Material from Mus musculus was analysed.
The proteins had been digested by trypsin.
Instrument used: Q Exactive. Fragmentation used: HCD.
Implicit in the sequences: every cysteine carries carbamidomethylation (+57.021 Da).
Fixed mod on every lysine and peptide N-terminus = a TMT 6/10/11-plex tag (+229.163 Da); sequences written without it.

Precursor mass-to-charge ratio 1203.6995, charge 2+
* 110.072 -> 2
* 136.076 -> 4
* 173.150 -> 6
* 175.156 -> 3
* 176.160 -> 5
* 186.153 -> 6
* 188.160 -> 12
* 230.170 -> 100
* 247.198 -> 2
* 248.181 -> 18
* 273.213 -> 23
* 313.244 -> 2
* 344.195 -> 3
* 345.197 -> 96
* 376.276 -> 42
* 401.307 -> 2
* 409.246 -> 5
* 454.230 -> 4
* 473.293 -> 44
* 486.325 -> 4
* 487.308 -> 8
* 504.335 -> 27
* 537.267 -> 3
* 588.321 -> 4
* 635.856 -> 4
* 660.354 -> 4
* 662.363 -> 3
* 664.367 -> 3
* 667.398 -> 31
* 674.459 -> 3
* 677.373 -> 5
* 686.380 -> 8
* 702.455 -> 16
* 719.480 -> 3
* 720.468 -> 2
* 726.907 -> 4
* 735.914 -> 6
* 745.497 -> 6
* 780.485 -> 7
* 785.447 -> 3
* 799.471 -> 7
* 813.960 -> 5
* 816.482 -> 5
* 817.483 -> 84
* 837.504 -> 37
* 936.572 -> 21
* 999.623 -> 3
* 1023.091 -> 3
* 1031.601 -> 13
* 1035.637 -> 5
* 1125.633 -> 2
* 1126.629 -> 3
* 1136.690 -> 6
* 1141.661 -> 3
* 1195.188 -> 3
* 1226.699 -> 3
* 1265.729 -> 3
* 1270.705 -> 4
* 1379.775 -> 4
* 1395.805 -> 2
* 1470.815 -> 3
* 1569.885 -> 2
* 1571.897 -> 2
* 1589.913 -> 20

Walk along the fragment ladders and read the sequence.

The 2+ precursor at m/z 1203.6995 corresponds to a neutral mass of 2405.384 Da.

y-ion series, C-terminus onward, starting at 19.018 (water plus a proton):
y1 376.276: +357.258 = K(+229.16)
y2 504.335: +128.059 = Q
y3 667.398: +163.063 = Y
y4 780.485: +113.087 = L/I
y5 837.504: +57.019 = G
y6 936.572: +99.068 = V
y7 1035.637: +99.065 = V
y8 1136.690: +101.053 = T
y9 1265.729: +129.039 = E
y10 1379.775: +114.046 = N
y12 1589.913: +210.138 = a gap that could be L/I + P
Difference between MH+ and the last y ion: 816.48 = an open gap

The b series goes from the N-terminus, and its starting value is a proton (1.007):
b1 345.197: +344.190 = possibly D, after taking off the terminal +229.16
b2 702.455: +357.258 = K(+229.16)
b3 817.483: +115.028 = D
b? 1141.661: +324.178 = an open gap
b? 1270.705: +129.044 = E
b? 1470.815: +200.110 = a gap that could be L/I + S, or T + V
b? 1569.885: +99.070 = V

Result: <gap 344.190>KD<gap 210.138>NETVVGLYQK, incomplete where a mass is shown. Any L could be I.

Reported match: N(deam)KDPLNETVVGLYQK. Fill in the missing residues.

(tmt)-N(deam) accounts for the 344.190 gap (calc. 344.190).
PL accounts for the 210.138 gap (calc. 210.137).
Whole peptide: calculated 2405.377 Da, measured 2405.384.

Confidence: near certain, 99%
Ion assignments: Imm-Y at 136.076 | intact tag at 230.170 | b1 at 345.197 | y1 at 376.276 | int PLNE at 454.230 | int KD at 473.293 | y2-H2O at 486.325 | y2-NH3 at 487.308 | y2 at 504.335 | b7^2 at 635.856 | y3 at 667.398 | a2 at 674.459 | b8-H2O^2 at 677.373 | b8^2 at 686.380 | b2 at 702.455 | b9-H2O^2 at 726.907 | b9^2 at 735.914 | y4 at 780.485 | b10^2 at 785.447 | b3-H2O at 799.471 | b11^2 at 813.960 | b3 at 817.483 | y5 at 837.504 | y6 at 936.572 | y14-NH3^2 at 1023.091 | y14^2 at 1031.601 | y7 at 1035.637 | y8 at 1136.690 | b6 at 1141.661 | prec-NH3^2 at 1195.188 | y9 at 1265.729 | b7 at 1270.705 | y10 at 1379.775 | b9 at 1470.815 | b10 at 1569.885 | y12-H2O at 1571.897 | y12 at 1589.913